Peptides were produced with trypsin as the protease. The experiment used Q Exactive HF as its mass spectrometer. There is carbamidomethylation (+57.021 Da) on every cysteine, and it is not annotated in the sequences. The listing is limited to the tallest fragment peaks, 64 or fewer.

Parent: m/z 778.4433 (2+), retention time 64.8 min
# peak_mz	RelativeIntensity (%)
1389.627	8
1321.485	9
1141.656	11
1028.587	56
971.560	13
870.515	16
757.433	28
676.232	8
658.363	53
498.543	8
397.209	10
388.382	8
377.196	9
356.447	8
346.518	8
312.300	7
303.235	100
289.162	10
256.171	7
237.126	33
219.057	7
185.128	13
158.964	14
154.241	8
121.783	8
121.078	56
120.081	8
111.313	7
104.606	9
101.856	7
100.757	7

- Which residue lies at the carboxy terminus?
  Arginine (R)

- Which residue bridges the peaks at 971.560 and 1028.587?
  The residue matching the gap of 57.027 is glycine (G), residue mass 57.021.

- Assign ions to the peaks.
  y3 +GGR 289.16
y7 658.36
y8 +V 757.43
y9 +L 870.52
y10 +T 971.56
y11 +G 1028.59
b2 +LA 185.13
b4-H2O 397.21

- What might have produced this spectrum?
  {"LAETLGTLVGQLAGGR": "near certain, 99%"}